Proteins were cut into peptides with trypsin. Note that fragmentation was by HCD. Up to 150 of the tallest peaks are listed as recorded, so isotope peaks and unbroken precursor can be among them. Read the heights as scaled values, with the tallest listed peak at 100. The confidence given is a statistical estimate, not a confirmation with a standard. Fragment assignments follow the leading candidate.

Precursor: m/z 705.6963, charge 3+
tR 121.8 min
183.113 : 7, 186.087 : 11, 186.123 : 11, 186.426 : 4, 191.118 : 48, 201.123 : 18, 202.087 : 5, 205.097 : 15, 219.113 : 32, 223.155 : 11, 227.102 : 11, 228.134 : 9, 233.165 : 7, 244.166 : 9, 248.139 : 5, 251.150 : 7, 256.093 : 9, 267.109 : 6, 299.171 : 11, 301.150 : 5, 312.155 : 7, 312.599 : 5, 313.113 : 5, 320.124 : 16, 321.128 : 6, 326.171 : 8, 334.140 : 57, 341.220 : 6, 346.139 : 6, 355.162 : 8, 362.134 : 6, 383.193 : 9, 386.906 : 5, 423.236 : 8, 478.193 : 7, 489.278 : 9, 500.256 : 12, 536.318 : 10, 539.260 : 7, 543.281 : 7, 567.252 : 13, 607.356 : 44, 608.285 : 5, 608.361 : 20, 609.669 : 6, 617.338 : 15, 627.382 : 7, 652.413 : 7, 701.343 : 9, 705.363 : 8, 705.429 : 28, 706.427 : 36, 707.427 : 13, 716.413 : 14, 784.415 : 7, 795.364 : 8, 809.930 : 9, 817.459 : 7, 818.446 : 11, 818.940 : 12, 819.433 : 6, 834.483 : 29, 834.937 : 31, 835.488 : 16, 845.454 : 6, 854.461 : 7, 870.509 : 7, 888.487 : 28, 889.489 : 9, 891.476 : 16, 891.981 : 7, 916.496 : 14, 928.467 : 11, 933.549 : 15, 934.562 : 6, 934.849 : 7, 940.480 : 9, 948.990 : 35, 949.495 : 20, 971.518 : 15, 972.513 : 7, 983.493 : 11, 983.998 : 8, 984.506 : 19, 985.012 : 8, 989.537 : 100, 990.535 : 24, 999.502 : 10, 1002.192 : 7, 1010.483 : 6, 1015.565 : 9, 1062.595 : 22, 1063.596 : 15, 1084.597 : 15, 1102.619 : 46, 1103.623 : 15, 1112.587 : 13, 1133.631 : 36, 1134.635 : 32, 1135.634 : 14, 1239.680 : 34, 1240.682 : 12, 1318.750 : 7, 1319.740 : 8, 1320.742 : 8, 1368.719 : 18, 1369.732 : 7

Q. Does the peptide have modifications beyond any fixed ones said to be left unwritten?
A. No reportable modification.

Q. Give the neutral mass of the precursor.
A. From (m/z − 1.00728) × 3 we get 2114.067 Da.

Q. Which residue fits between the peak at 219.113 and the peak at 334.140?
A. The spacing of 115.027 matches aspartate (D), whose residue mass is 115.027.

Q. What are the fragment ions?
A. y4 = 489.28, y5 +Q = 617.34, y8 +GTI = 888.49, y9 +T = 989.54, y10 +I = 1102.62, y11 +H = 1239.68, y12 +E = 1368.72, y14^2 +AQ = 784.42, y15^2 +T = 834.94, y16^2 +I = 891.48, y17^2 +D = 948.99, y18^2 +A = 984.51, b2 +FA = 219.11, b3 +D = 334.14, y9-18 = 971.52, y17-17^2 = 940.48, a2 = 191.12, internal-SL-18 = 183.11, internal-SL = 201.12, internal-HI-28 = 223.16, internal-HI = 251.15, internal-EH = 267.11, internal-TAQ = 301.15, y8 M+1 = 889.49, y16^2 M+1 = 891.98, y17^2 M+1 = 949.50, y9-18 M+1 = 972.51, y18^2 M+1 = 985.01, y9 M+1 = 990.54, y10 M+1 = 1103.62, y11 M+1 = 1240.68, y12 M+1 = 1369.73

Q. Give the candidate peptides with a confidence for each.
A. FADITAQEHITGTIQNSLR
Est. probability: 99%
Likely co-fragmented peptide: FGDSATDTGKAEVQVALFTR, charge 3, m/z 705.02; its peaks: b2 = 205.10, b3 = 320.12, y3 = 423.24, b5 = 478.19, y4 = 536.32, y5 = 607.36, y6 = 706.43, y7 = 834.48, y8 = 933.55, y9 = 1062.60, y10 = 1133.63, y12 = 1318.75